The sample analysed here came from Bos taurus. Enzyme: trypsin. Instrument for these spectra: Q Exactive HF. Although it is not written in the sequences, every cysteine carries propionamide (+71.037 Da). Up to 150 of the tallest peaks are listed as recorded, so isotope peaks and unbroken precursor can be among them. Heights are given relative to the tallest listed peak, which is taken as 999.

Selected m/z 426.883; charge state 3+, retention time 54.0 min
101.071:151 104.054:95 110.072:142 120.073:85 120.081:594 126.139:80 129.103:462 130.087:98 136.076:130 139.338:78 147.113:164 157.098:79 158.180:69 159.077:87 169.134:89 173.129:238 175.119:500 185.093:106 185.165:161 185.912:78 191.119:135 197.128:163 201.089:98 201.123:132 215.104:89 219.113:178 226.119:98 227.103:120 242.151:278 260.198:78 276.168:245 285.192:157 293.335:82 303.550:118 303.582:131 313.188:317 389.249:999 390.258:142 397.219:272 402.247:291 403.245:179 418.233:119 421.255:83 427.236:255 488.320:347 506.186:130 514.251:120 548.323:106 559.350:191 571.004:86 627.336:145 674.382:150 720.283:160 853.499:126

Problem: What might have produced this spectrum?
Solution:
1. FADGDVDAVLTR, 0.99

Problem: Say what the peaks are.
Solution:
120.08: Imm-F
175.12: y1
191.12: a2
219.11: b2
276.17: y2
389.25: y3
488.32: y4
506.19: b5
559.35: y5
674.38: y6
720.28: b7

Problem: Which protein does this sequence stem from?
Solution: 10-formyltetrahydrofolate dehydrogenase (ALDH1L1, E1BMG9), residues 815 to 826.

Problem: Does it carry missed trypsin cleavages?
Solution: No missed cleavages.

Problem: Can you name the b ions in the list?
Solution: b2, b5 and b7.